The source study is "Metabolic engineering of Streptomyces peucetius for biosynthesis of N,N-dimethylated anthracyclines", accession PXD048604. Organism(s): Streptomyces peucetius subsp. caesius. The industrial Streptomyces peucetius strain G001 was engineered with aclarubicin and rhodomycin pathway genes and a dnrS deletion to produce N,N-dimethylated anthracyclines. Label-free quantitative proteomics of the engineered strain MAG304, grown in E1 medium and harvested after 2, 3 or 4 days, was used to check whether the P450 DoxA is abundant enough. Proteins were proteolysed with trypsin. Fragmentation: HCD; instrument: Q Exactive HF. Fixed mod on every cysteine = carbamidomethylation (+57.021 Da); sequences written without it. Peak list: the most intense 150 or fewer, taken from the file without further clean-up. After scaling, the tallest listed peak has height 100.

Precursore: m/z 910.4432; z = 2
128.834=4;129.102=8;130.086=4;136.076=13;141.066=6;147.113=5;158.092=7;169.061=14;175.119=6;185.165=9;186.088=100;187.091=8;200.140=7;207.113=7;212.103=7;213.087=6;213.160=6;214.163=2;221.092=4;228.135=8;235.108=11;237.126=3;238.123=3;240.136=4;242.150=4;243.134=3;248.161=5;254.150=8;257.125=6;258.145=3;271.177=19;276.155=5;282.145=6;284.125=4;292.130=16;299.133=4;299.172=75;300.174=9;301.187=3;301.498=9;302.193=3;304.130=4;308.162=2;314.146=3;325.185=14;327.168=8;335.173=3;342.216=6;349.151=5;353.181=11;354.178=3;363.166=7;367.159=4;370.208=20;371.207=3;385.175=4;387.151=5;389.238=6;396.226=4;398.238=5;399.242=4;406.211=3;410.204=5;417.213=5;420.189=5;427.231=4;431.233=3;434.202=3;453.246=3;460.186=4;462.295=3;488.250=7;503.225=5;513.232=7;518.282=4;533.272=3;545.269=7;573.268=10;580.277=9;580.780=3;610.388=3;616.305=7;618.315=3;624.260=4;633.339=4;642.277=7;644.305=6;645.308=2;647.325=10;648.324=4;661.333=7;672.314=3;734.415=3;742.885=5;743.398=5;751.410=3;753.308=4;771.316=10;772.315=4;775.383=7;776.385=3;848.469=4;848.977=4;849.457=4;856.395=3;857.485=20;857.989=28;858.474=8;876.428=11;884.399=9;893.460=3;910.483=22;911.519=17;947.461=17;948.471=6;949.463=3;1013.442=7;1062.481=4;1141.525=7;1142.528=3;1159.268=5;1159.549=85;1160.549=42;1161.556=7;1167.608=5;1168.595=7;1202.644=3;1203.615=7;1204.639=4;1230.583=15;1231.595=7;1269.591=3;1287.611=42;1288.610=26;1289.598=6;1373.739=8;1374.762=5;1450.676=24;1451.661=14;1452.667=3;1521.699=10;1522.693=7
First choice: ANIAYGAPDATQEEIEK [99%]
PTMs: none
Calculated monoisotopic mass: 1818.8636 Da
Explained intensity: 62%
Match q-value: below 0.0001
Precursor neutral mass: 1818.872 Da
Fragment matches: 147.113 (y1), 276.155 (y2), 389.238 (y3), 518.282 (y4), 647.325 (y5), 775.383 (y6), 876.428 (y7), 947.461 (y8), 1159.549 (y10), 580.277 (y10++), 1230.583 (y11), 1287.611 (y12), 644.305 (y12++), 1450.676 (y13), 1521.699 (y14), 186.088 (b2), 299.172 (b3), 370.208 (b4), 533.272 (b5), 661.333 (b7), 129.102 (y1-H2O), 130.086 (y1-NH3), 258.145 (y2-H2O), 1141.525 (y10-H2O), 1269.591 (y12-H2O), 169.061 (b2-NH3), 282.145 (b3-NH3), 353.181 (b4-NH3), 573.268 (b6-NH3), 158.092 (a2), 271.177 (a3), 342.216 (a4), 633.339 (a7), 200.140 (NI-CO internal), 207.113 (AY-CO internal), 213.087 (PD internal), 221.092 (YG internal), 228.135 (NI internal), 235.108 (AY internal), 243.134 (EI internal), 284.125 (APD internal), 292.130 (AYG internal), 363.166 (AYGA internal), 387.151 (QEE internal), 513.232 (PDATQ internal), 642.277 (PDATQE internal), 136.076 (imm Y), 187.091 (b2 iso1), 300.174 (b3 iso1), 580.780 (y10++ iso1), 648.324 (y5 iso1), 776.385 (y6 iso1), 948.471 (y8 iso1), 1142.528 (y10-H2O iso1), 1160.549 (y10 iso1), 1161.556 (y10 iso2), 1231.595 (y11 iso1), 1288.610 (y12 iso1), 1522.693 (y14 iso1)